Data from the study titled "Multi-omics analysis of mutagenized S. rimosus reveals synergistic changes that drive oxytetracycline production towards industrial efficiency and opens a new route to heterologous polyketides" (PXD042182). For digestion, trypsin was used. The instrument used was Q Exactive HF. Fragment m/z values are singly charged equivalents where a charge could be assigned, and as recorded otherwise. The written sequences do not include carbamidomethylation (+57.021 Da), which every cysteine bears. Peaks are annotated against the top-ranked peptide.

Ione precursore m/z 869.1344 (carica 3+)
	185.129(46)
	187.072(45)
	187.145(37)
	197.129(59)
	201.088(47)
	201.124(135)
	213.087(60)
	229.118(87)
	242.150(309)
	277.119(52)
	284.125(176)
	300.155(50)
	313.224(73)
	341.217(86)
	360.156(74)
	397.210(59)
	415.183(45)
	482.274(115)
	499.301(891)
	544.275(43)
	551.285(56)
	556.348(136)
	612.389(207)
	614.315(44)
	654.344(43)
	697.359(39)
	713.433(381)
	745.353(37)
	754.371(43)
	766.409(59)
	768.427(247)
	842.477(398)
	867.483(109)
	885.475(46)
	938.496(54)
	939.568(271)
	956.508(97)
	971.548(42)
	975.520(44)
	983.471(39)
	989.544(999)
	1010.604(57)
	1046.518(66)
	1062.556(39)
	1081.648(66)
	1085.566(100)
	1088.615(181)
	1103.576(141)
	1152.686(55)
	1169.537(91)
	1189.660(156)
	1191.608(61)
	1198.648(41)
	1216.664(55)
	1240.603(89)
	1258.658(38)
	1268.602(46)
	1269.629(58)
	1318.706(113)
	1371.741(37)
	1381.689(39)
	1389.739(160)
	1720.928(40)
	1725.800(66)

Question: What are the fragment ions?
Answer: LA internal (185.129) | EG internal (187.072) | AE internal (201.088) | TV internal (201.124) | b3 (242.150) | FE internal (277.119) | a4 (313.224) | b4 (341.217) | y4-NH3 (482.274) | y4 (499.301) | y5 (612.389) | b7 (614.315) | y6 (713.433) | b9-H2O (754.371) | y7 (842.477) | b10 (885.475) | b11-H2O (938.496) | b11 (956.508) | y8 (989.544) | b12-H2O (1085.566) | y9 (1088.615) | b12 (1103.576) | y10 (1189.660) | b13-H2O (1198.648) | b13 (1216.664) | y11 (1318.706) | y12-H2O (1371.741) | y12 (1389.739) | y15 (1720.928)

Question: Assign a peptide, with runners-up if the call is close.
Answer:
- GLAVGSEGTLAFIAETVFETLPLNR (99%)

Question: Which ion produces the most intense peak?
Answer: At m/z 989.544 the ion is y8, which denotes the last 8 residues (FETLPLNR), charge 1+.